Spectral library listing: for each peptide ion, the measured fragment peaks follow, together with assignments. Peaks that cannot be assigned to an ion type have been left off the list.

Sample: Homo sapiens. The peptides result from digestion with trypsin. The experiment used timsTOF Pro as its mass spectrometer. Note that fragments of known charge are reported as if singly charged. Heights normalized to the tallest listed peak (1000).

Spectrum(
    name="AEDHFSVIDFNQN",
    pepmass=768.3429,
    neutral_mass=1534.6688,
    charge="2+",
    msms=[(328.186, 207, "internal VID"), (377.144, 148, "internal DFN"), (400.162, 74, "internal DHF"), (487.198, 81, "internal DHFS"), (505.212, 111, "y4-NH3"), (572.249, 82, "b10-H2O++"), (600.245, 360, "b5"), (637.261, 167, "y5"), (659.280, 144, "a6"), (687.278, 437, "b6"), (758.345, 145, "a7"), (786.341, 739, "b7"), (899.426, 1000, "b8"), (1014.455, 661, "b9"), (1161.518, 350, "b10"), (1275.550, 269, "b11"), (1386.596, 85, "b12-NH3")]
)
ID confidence: very strong, 99%

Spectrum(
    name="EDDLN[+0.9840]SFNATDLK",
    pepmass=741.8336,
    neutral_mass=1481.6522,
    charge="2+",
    msms=[(227.064, 140, "b2-H2O"), (342.090, 139, "b3-H2O"), (360.103, 289, "b3"), (375.225, 103, "y3"), (459.253, 128, "y4-NH3"), (476.268, 166, "y4"), (547.307, 236, "y5"), (661.347, 136, "y6"), (808.414, 279, "y7"), (895.464, 148, "y8"), (1010.483, 1000, "y9"), (1123.573, 250, "y10")]
)
ID confidence: very strong, 99%